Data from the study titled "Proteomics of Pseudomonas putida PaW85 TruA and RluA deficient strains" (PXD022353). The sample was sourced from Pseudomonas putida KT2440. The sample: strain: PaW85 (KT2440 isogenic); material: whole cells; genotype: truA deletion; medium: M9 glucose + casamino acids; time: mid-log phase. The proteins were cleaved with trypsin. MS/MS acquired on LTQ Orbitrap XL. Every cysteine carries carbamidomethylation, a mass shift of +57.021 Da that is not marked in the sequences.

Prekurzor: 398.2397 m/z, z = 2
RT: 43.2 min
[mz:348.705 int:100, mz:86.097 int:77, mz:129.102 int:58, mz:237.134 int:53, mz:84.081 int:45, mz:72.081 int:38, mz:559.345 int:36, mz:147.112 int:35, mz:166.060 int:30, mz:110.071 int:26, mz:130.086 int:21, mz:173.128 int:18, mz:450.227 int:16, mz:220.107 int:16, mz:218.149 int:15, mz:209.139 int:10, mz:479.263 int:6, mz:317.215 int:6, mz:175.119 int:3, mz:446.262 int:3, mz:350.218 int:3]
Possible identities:
#1 VHIEVAK (confidence 99%)
Bond coverage: 6 of 6
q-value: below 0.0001
Source protein: 4-hydroxy-3-methylbut-2-enyl diphosphate reductase (ispH, Q88Q89)
Position in protein: 102-108
Taxon: Pseudomonas putida
Residues the ladder does not order: none
Peak assignments: imm. V (72.081); imm. K-NH3 (84.081); imm. L/I (86.097); imm. H (110.071); y1-H2O (129.102); y1-NH3 (130.086); y1 (147.112); a2 (209.139); y2 (218.149); b2 (237.134); y3 (317.215); y6++ (348.705); b3 (350.218); y4 (446.262); b4 (479.263); y5 (559.345)